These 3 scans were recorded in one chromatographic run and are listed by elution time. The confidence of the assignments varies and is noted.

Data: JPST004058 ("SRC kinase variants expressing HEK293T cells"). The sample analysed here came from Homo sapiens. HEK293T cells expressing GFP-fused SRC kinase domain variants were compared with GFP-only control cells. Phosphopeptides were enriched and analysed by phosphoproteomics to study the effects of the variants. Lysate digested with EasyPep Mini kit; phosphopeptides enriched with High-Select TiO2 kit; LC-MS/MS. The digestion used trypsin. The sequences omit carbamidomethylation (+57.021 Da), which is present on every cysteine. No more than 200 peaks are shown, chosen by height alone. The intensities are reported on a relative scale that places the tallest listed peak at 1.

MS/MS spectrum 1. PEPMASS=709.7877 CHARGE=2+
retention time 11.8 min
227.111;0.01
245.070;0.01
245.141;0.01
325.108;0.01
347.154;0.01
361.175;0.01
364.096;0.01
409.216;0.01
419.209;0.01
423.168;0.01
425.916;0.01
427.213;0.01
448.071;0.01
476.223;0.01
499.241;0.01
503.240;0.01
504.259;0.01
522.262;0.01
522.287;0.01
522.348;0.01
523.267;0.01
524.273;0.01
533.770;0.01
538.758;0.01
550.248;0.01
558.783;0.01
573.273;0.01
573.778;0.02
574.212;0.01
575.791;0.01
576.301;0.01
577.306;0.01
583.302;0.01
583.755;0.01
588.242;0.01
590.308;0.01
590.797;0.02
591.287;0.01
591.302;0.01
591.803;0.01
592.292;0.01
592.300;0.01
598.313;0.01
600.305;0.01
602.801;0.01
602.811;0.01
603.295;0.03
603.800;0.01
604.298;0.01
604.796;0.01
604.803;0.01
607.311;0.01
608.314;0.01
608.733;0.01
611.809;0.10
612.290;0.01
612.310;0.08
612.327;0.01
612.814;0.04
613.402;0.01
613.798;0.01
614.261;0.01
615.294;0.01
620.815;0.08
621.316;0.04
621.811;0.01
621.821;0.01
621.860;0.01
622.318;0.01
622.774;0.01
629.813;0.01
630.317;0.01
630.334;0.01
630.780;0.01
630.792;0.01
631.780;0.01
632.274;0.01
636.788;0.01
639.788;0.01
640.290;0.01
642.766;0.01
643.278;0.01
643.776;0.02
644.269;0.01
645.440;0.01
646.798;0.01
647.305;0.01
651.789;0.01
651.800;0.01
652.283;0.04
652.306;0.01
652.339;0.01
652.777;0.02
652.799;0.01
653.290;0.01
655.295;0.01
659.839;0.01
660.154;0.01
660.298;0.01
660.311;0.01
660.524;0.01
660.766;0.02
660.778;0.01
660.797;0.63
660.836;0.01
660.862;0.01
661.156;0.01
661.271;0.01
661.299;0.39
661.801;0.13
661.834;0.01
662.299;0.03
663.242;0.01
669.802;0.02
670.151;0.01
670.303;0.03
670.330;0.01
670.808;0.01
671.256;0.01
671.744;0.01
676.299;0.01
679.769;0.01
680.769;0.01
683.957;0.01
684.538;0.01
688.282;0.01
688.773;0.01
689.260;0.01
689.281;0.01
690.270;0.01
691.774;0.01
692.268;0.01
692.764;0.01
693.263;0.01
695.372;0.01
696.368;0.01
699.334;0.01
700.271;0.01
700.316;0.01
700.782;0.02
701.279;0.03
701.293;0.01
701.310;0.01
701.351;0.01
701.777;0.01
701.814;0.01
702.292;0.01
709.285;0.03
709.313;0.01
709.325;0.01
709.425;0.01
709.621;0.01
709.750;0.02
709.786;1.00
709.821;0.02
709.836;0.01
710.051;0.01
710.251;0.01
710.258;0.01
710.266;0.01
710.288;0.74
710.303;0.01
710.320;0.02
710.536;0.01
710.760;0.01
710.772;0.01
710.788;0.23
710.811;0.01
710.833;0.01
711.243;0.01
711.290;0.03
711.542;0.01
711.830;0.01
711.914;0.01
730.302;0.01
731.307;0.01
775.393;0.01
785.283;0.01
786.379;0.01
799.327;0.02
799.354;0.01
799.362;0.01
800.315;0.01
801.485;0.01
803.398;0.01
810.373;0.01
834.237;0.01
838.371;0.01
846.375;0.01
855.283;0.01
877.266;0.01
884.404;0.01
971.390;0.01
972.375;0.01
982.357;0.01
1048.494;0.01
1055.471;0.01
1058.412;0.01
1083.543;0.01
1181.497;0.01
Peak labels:
522.262 y4
689.260 y5 +S(ph)
574.212 b4
730.302 b5 +R
504.259 y4-H2O
591.287 y5-H3PO4
671.256 y5-H2O
227.111 b2-NH3
799.327 b6-H3PO4
660.797 precursor-H3PO4^2+
700.782 precursor-H2O^2+
701.279 precursor-NH3^2+
709.786 precursor^2+
690.270 y5 isotope
731.307 b5 isotope
Best match: SRY(ph)SRS(ph)PYSR
Confidence: less likely, 30%
Other possibilities: S(ph)RYSRS(ph)PYSR (less likely, 20%); SRYS(ph)RS(ph)PYSR (less likely, 5%); other (about even, 45%)

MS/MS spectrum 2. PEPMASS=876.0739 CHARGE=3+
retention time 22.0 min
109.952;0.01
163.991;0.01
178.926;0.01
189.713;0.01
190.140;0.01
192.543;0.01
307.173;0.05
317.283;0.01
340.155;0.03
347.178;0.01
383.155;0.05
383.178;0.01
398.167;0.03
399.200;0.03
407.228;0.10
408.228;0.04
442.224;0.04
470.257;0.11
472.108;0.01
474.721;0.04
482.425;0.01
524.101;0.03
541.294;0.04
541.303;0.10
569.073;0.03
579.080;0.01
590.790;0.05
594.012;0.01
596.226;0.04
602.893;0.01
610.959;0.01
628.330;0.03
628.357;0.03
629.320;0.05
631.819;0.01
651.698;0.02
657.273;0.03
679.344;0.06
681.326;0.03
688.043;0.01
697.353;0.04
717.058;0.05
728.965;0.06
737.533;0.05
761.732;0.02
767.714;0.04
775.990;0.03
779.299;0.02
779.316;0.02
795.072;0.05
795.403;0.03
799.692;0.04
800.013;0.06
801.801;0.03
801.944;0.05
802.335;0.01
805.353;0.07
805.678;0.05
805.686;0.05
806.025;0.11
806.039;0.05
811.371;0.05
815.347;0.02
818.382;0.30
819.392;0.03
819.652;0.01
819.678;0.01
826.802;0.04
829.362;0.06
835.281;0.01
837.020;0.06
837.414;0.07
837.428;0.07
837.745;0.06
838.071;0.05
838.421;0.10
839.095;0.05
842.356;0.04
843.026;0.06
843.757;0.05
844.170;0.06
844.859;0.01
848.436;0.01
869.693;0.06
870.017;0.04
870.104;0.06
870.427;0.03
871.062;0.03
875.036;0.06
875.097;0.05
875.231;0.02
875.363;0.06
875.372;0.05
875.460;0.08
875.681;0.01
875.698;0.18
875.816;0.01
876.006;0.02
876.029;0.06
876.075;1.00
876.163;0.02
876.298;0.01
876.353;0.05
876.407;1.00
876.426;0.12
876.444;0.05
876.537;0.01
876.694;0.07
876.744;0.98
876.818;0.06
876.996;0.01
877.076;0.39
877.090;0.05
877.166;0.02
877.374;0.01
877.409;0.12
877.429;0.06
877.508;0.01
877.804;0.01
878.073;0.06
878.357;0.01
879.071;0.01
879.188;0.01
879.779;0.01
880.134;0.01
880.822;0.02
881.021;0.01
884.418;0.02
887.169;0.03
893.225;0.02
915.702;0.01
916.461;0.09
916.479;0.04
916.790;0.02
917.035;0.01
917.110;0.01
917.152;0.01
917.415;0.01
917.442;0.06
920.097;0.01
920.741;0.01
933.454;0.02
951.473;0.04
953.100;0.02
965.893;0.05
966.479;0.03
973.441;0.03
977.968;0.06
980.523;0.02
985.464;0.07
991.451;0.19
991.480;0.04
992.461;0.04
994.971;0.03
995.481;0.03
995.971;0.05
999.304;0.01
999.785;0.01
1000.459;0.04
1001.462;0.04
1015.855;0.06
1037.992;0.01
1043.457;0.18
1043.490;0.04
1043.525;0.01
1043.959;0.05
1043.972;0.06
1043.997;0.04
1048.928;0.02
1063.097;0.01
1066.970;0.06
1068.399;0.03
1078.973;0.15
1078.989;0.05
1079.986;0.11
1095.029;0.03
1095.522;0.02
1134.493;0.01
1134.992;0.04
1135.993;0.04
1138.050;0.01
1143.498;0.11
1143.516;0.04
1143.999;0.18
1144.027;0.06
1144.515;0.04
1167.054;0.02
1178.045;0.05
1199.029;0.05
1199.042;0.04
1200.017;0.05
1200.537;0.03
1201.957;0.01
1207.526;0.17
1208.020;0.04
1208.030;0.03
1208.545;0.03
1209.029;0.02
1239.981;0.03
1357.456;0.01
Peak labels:
407.228 y3 +PYK
590.790 y10^2+
818.382 y14^2+
1043.457 y18^2+
1078.973 y19^2+ +A
1143.498 y20^2+ +E
1207.526 y21^2+ +Q
805.353 y21^3+
470.257 b4
541.294 b5 +A
628.330 b6 +S
991.451 b9 +S(ph)PV
1134.493 y20-H2O^2+
1134.992 y20-NH3^2+
1199.029 y21-NH3^2+
697.353 b7-H3PO4
973.441 b9-H2O
876.075 precursor^3+
408.228 y3 isotope
805.686 y21^3+ isotope
806.025 y21^3+ 2nd isotope
992.461 b9 isotope
1043.959 y18^2+ isotope
1143.999 y20^2+ isotope
1208.020 y21^2+ isotope
1208.030 y21^2+ isotope
Best match: VLQEASS(ph)PVPQETNSNTDNKPYK
Confidence: highly likely, 85%
Other possibilities: other (less likely, 15%)

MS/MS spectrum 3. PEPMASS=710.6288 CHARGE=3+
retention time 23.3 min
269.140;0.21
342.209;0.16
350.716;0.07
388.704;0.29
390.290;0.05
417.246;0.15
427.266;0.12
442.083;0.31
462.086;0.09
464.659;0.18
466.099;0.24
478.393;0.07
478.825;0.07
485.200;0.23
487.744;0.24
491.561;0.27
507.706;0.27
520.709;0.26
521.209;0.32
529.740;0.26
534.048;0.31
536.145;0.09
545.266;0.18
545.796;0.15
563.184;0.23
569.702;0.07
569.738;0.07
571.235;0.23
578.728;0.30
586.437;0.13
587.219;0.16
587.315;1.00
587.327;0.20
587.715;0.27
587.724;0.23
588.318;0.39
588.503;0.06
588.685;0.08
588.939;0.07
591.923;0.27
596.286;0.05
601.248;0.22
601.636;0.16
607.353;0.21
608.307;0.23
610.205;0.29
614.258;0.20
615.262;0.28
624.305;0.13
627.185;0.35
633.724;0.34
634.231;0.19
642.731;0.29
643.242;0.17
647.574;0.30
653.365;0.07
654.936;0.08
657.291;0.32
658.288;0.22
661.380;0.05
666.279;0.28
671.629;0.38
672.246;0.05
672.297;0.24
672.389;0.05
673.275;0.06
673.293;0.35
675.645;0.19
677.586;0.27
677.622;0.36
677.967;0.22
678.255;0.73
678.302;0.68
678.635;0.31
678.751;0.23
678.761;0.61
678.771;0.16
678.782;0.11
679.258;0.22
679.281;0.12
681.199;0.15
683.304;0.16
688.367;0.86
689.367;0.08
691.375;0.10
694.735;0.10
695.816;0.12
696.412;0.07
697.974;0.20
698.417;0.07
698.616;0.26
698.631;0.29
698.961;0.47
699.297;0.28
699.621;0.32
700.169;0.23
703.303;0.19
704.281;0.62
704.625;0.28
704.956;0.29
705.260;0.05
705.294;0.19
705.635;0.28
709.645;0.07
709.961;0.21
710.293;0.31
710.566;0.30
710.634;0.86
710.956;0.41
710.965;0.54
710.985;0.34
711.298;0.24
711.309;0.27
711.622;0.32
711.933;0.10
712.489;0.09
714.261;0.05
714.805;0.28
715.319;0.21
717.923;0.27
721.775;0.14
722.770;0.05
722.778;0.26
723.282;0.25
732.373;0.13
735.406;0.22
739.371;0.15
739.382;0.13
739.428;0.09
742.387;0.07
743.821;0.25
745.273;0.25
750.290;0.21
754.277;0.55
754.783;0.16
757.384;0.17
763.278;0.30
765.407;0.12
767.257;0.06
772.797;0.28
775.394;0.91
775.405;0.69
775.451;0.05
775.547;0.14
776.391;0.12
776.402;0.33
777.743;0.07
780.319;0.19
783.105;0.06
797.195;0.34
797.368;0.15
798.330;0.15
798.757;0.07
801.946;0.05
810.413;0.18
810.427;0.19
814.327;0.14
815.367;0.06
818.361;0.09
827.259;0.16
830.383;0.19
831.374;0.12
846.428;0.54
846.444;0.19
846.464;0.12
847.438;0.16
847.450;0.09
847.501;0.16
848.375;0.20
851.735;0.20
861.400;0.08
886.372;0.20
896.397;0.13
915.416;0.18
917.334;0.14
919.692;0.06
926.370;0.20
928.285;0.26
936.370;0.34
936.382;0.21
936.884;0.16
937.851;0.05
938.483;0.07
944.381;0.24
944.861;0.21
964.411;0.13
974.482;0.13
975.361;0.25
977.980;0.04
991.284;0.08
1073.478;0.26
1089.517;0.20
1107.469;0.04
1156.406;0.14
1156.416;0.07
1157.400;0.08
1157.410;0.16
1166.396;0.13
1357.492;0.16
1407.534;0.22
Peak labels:
587.315 y5
688.367 y6 +T
775.394 y7 +S
846.428 y8 +A
974.482 y9 +Q
487.744 y9^2+
1089.517 y10 +D
545.266 y10^2+
928.285 b8
464.659 b8^2+
1156.406 b10 +LD
642.731 b11^2+ +Q
678.255 b12^2+ +A
721.775 b13^2+ +S
757.384 y7-H2O
715.319 y13-NH3^2+
569.702 b10-H2O^2+
633.724 b11-H2O^2+
763.278 b14-H2O^2+
677.967 precursor-H3PO4^3+
704.625 precursor-H2O^3+
710.634 precursor^3+
634.231 b11-H2O^2+ isotope
678.751 b12^2+ isotope
689.367 y6 isotope
704.956 precursor-H2O^3+ isotope
705.294 precursor-H2O^3+ 2nd isotope
705.635 precursor-H2O^3+ 3rd isotope
710.965 precursor^3+ isotope
711.298 precursor^3+ 2nd isotope
847.438 y8 isotope
1157.400 b10 isotope
1157.410 b10 isotope
Best match: DGSKS(ph)EDELDQASTPTDVR
Confidence: about even, 50%
Other possibilities: DGS(ph)KSEDELDQASTPTDVR (about even, 40%)